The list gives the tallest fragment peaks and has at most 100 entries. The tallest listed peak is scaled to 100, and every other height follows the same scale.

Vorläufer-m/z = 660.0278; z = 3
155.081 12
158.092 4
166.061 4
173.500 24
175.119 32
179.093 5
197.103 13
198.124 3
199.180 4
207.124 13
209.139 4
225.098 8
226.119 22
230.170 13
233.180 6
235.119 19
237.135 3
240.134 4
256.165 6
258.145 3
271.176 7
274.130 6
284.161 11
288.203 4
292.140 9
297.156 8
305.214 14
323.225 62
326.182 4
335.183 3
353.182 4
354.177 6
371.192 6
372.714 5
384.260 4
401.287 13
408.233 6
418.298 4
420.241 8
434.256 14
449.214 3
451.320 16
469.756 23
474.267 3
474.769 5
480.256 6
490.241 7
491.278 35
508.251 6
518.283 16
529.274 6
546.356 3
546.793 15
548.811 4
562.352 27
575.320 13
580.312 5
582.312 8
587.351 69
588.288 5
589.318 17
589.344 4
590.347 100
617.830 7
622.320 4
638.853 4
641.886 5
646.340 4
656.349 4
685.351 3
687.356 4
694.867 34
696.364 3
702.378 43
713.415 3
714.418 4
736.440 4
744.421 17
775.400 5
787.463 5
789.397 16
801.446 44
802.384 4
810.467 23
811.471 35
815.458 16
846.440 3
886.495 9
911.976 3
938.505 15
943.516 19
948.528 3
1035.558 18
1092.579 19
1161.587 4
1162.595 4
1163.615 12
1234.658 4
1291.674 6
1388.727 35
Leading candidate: [+304.2071]-EGVPGAAGPHVDGELLR
Posterior probability: 99%
Modifications: a TMTpro tag on the N-terminus; Calculated monoisotopic mass: 1977.0604 Da; Precursor mass error: +0.6 ppm; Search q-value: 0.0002; Protein match: GRIP1-associated protein 1 (Gripap1, Q9JHZ4); Organism: Rattus norvegicus; Order not shown by the fragments: G13-E14
Peak annotations:
175.119	y1+
288.203	y2+
401.287	y3+
587.351	y5+
702.378	y6+
801.446	y7+
938.505	y8+
469.756	y8++
1035.558	y9+
518.283	y9++
1092.579	y10+
546.793	y10++
1163.615	y11+
582.312	y11++
1234.658	y12+
617.830	y12++
1291.674	y13+
646.340	y13++
1388.727	y14+
694.867	y14++
434.256	b1+
491.278	b2+
590.347	b3+
744.421	b5+
815.458	b6+
886.495	b7+
943.516	b8+
589.318	b10++
638.853	b11++
696.364	b12++
789.397	b14++
158.092	y1-NH3+
271.176	y2-NH3+
384.260	y3-NH3+
685.351	y6-NH3+
580.312	b10-H2O++
687.356	b12-H2O++
562.352	a3+
787.463	a6+
155.081	int. PG
207.124	int. PH-CO
209.139	int. HV-CO
226.119	int. PGA
235.119	int. PH
237.135	int. HV
292.140	int. GPH
297.156	int. PGAA
354.177	int. PGAAG
449.214	int. PHVD
305.214	cleaved tag

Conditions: Material from Rattus norvegicus was analysed. Experimental condition: material: whole brain. Digestion of the proteins employed trypsin. The spectra come from Orbitrap Fusion, and fragmentation was by HCD.